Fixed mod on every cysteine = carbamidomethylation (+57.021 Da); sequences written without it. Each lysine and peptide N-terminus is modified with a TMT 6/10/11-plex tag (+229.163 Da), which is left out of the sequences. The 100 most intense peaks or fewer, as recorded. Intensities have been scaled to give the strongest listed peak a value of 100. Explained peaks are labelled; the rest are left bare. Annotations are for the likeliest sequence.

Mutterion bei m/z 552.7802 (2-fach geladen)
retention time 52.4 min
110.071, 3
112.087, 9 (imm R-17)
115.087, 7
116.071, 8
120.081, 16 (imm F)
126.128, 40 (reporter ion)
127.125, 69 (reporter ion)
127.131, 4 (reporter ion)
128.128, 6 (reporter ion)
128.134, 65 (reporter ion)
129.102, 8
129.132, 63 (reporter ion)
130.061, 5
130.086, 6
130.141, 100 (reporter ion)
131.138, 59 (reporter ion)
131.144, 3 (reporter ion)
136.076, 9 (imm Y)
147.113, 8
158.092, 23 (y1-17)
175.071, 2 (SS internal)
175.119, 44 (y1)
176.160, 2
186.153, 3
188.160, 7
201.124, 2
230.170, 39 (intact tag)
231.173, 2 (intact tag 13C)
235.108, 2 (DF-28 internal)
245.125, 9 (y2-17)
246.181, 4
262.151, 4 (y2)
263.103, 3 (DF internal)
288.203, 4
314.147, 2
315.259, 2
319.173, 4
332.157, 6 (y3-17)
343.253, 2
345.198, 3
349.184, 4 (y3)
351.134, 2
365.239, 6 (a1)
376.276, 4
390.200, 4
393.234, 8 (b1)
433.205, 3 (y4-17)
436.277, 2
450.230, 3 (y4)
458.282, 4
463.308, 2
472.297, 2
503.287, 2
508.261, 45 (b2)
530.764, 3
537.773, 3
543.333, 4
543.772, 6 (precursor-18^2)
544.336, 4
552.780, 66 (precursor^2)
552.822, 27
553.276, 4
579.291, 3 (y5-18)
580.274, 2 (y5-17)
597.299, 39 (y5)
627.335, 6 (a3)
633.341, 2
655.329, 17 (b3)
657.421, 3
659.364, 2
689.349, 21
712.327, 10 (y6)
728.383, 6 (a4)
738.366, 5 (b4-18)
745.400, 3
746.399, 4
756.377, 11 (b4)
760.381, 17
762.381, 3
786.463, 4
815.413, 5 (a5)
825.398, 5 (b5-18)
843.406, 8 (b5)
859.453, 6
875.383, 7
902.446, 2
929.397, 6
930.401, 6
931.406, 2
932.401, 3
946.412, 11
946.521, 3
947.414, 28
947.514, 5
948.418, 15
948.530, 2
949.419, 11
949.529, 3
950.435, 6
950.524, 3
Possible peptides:
#1 YDFTSSR - 0.99
Error: +0.7 ppm
Explained intensity: 72%
Bonds covered: 6 of 6
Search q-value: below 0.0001
Source protein: Very-long-chain enoyl-CoA reductase (TECR, Q9NZ01)
Protein positions: 117-123
Species: Homo sapiens
Neutral mass: 1103.546 Da
Stretches of unproven order: none

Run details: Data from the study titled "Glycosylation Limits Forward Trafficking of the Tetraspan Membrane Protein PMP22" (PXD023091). Sample organism: Homo sapiens. Sample conditions: strain: HEK293; material: cell lysate; treatment: anti-myc co-immunoprecipitation (PMP22 bait); extract: anti-myc immunoprecipitate; method: TMT 6-plex, MudPIT LC-MS/MS. Protein digestion was performed with trypsin. MS2 fragmentation method: HCD.